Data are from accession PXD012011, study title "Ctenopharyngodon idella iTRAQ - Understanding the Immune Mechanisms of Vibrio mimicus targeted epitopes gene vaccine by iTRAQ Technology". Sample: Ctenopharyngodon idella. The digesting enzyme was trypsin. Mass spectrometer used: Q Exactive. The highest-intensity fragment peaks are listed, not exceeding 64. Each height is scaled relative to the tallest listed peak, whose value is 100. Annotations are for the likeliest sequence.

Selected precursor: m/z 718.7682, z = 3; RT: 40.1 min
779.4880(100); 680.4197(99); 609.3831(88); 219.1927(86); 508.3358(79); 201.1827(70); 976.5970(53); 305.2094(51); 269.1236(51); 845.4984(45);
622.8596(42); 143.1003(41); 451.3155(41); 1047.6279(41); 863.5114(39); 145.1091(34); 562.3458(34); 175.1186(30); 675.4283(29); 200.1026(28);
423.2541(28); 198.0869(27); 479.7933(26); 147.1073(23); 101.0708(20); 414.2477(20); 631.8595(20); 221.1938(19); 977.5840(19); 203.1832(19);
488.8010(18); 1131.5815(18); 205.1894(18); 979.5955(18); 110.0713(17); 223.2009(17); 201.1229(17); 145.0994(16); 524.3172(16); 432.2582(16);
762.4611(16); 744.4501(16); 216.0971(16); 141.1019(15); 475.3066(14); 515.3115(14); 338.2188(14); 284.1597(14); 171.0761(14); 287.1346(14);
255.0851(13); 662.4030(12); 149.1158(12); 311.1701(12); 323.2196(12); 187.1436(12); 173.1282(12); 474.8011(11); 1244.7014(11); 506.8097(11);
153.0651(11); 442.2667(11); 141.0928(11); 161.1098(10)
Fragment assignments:
y5: 779.4880
y4: 680.4197
y3: 609.3831
y2: 508.3358
b6: 976.5970
cleaved tag: 305.2094
int. AQS-H2O: 269.1236
b5-H2O: 845.4984
b9-H2O^2+: 622.8596
y1: 451.3155
b7: 1047.6279
b5: 863.5114
b2: 562.3458
b3: 675.4283
int. AQ: 200.1026
b5-H2O^2+: 423.2541
int. QS-H2O: 198.0869
b6-H2O^2+: 479.7933
imm. Q: 101.0708
b9^2+: 631.8595
b6^2+: 488.8010
y7: 979.5955
int. LS: 201.1229
b7^2+: 524.3172
b5^2+: 432.2582
b4: 762.4611
b4-H2O: 744.4501
int. QS: 216.0971
b7-H2O^2+: 515.3115
b3^2+: 338.2188
int. AQS: 287.1346
y4-H2O: 662.4030
int. LS-CO: 173.1282
b9-H2O: 1244.7014
Best candidate: K(+304.21)ELSTIAQSIVATGK(+304.21)
Certainty: fairly confident
Mods: an iTRAQ 8-plex tag on K1 and an iTRAQ 8-plex tag on K15
Chemical formula: C81[13C]14H168N24[15N]2O29
Calculated mass: 2153.2881 Da
Error: -2.5 ppm
Share of listed intensity explained: 65%
Cleavages seen: 13 of 14
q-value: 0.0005
Measured neutral mass: 2153.283 Da
Residues the ladder does not order: K1-E2